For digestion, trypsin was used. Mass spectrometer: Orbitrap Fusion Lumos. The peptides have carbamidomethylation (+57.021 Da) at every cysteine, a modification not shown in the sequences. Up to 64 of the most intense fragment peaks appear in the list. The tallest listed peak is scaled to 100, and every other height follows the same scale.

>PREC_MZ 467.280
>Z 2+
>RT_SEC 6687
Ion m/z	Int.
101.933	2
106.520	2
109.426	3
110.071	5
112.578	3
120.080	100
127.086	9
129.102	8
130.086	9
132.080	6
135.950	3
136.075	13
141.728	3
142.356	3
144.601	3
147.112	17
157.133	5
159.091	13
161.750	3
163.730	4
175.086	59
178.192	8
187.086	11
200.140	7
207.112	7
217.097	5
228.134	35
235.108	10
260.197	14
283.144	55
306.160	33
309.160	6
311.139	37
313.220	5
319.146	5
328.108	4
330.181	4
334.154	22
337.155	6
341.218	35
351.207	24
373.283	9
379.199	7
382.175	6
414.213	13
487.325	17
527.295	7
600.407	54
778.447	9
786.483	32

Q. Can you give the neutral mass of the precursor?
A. By the relation M = (m/z − 1.00728) × 2, M is 932.545 Da.

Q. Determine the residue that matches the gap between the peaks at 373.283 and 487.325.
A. With a residue mass of 114.043, asparagine (N) matches the gap of 114.042.

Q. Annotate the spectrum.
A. 120.080 = imm. F, 600.407 = y5, 228.134 = IN internal, 341.218 = INI internal, 306.160 = a2, 786.483 = y6, 334.154 = b2, 487.325 = y4, 147.112 = y1, 260.197 = y2, 159.091 = imm. W, 414.213 = WIN internal, 373.283 = y3, 130.086 = y1-17, 129.102 = y1-18, 527.295 = WINI internal, 200.140 = IN-28 internal

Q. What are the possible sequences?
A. FWINIIK
Assignment confidence: very strong, 99%

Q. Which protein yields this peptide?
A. Plexin-B1 (PLXNB1, O43157), residues 1985 to 1991.

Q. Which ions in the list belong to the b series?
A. b2.

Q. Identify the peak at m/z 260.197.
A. m/z 260.197 is due to y2, that is, the last 2 residues (IK), charge 1+.